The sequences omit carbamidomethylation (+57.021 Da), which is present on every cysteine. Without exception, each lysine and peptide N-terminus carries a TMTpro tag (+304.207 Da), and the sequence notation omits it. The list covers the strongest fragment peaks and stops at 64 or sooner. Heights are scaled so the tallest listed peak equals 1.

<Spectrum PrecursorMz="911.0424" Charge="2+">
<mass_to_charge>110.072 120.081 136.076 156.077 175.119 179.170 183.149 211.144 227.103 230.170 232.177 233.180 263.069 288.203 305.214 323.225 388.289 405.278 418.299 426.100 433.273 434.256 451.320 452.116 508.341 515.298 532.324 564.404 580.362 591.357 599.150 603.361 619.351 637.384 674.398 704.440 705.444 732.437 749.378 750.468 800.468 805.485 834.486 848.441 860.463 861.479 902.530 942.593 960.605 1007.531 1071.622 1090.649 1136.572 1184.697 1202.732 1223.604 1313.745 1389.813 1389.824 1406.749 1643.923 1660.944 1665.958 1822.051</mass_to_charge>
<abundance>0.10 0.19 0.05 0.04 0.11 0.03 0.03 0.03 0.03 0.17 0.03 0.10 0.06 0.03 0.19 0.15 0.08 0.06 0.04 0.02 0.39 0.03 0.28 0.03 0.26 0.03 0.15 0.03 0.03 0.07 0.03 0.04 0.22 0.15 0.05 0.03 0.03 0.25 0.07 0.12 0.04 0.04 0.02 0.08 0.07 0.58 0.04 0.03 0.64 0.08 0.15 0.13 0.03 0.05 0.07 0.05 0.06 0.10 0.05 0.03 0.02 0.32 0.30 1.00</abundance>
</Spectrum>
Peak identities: 451.320 = y1+ +K, 508.341 = y2+ +G, 637.384 = y3+ +E, 750.468 = y4+ +L, 960.605 = y6+ +PL, 1202.732 = y8+ +LE, 433.273 = b1+ +Q, 619.351 = b2+ +W, 732.437 = b3+ +L, 861.479 = b4+ +E, 1071.622 = b6+ +PL, 1184.697 = b7+ +L, 1313.745 = b8+ +E, 942.593 = y6-H2O+, 405.278 = a1+, 591.357 = a2+, 704.440 = a3+, 902.530 = prec-NH3++, 183.149 = internal PL-CO, 211.144 = internal PL, 227.103 = internal EP, 305.214 = whole tag
Peptide matches:
  QWLEPLLEGK (prob. 99%)
Modifications: only the fixed ones
Chemical formula: C73[13C]14H139N15[15N]4O22
Monoisotopic mass: 1820.0693 Da
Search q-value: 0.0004
From protein: Acyl-CoA dehydrogenase family member 11 (ACAD11, A0A9F2KTS9)
Position in protein: 491-500
Taxon: Python bivittatus

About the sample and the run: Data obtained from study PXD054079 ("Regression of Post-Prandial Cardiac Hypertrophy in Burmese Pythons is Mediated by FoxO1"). This one is from Python bivittatus. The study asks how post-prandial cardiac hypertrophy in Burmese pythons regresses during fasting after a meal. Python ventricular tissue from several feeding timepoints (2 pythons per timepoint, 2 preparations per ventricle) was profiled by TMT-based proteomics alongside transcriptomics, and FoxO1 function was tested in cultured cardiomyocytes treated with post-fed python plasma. Protease: trypsin. The instrument in this experiment was Q Exactive HF-X. Where isotope peaks gave a fragment's charge, it was converted to its singly charged m/z.